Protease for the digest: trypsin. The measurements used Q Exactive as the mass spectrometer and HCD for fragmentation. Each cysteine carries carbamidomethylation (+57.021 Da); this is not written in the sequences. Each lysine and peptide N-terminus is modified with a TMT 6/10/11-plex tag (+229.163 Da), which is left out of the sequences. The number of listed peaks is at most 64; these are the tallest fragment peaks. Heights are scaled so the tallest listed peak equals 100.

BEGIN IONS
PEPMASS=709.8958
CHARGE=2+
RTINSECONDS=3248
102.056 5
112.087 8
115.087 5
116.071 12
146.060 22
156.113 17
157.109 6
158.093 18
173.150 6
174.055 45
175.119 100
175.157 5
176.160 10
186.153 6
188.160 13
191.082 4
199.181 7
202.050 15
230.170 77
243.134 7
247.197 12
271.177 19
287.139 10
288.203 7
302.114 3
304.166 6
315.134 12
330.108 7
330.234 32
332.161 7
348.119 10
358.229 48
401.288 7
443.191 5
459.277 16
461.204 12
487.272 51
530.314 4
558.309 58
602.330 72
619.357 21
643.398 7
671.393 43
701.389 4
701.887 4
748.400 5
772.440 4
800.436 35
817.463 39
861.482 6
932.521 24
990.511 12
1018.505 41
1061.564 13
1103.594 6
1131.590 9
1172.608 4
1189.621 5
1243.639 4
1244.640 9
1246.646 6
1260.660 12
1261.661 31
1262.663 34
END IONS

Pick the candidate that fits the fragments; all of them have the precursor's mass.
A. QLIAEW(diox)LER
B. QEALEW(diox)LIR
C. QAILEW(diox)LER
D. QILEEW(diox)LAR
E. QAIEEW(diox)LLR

Choose B, QEALEW(diox)LIR.

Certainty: probable, 90%
Matched peaks:
  175.119 y_1
  288.203 y_2
  401.288 y_3
  619.357 y_4
  748.400 y_5
  861.482 y_6
  932.521 y_7
  1061.564 y_8
  358.229 b_1
  487.272 b_2
  558.309 b_3
  671.393 b_4
  800.436 b_5
  1018.505 b_6
  1131.590 b_7
  157.109 y_1-H2O
  158.093 y_1-NH3
  271.177 y_2-NH3
  602.330 y_4-NH3
  330.234 a_1
  459.277 a_2
  530.314 a_3
  643.398 a_4
  772.440 a_5
  990.511 a_6
  1103.594 a_7
  701.389 precursor-NH3++
  243.134 LE internal
  304.166 W(diox)L-CO internal
  330.108 EW(diox)-H2O internal
  332.161 W(diox)L internal
  348.119 EW(diox) internal
  443.191 LEW(diox)-H2O internal
  461.204 LEW(diox) internal
  102.056 imm(E)
  112.087 imm(R-NH3)
  230.170 whole tag
  701.887 precursor-NH3++ isotope